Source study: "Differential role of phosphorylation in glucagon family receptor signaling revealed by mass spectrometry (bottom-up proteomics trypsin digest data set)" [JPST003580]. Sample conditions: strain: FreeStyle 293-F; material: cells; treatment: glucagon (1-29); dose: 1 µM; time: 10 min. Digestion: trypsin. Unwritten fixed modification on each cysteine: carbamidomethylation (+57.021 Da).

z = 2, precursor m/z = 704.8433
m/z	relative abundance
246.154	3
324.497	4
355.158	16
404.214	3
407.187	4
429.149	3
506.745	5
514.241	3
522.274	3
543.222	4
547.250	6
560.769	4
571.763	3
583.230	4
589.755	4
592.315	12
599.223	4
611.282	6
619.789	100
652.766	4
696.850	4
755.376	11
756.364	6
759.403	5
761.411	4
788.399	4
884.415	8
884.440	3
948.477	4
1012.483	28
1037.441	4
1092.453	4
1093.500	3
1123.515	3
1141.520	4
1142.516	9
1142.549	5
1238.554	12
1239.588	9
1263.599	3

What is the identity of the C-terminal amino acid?
Lysine, symbol K.

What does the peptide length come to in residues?
The peptide has 12 residues.

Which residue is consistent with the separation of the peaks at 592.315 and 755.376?
The observed gap, 163.061, agrees with the residue mass of tyrosine (Y), 163.063.

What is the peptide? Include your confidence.
GIPEQEYSCVVK
Confidence: almost certain, 99%
Competing matches: none found

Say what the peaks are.
m/z 506.745: y8++
m/z 592.315: y5+
m/z 611.282: y10-NH3++
m/z 619.789: y10++
m/z 755.376: y6+
m/z 884.415: y7+
m/z 1012.483: y8+
m/z 1123.515: y9-H2O+
m/z 1141.520: y9+
m/z 1238.554: y10+